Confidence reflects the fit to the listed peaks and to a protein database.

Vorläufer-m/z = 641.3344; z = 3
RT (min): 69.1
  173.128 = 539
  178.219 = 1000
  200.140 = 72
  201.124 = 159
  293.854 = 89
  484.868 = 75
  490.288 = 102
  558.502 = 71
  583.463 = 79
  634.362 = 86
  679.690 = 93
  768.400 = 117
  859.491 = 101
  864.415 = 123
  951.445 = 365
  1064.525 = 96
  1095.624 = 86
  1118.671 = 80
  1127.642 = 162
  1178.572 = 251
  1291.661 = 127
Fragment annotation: 173.128 -> a2, 201.124 -> b2, 490.288 -> y4, 864.415 -> y7, 951.445 -> y8, 1064.525 -> y9, 1178.572 -> y10, 1291.661 -> y11
First choice: SLSTK[+114.0429]INLSDMQTEIK
Estimated confidence: 90%
Close rivals: none found
Mods: a diglycine remnant of ubiquitin on K5; Organism: Homo sapiens; Neutral mass: 1920.981 Da

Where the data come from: Sample organism: Homo sapiens. Sample conditions: strain: HEK293T; material: cells; genotype: mysterin RING finger mutant (H4014N) overexpression; extract: K-ε-GG ubiquitin remnant peptide enrichment. The proteins had been digested by trypsin. Instrument = Orbitrap Fusion Lumos; fragmentation = HCD.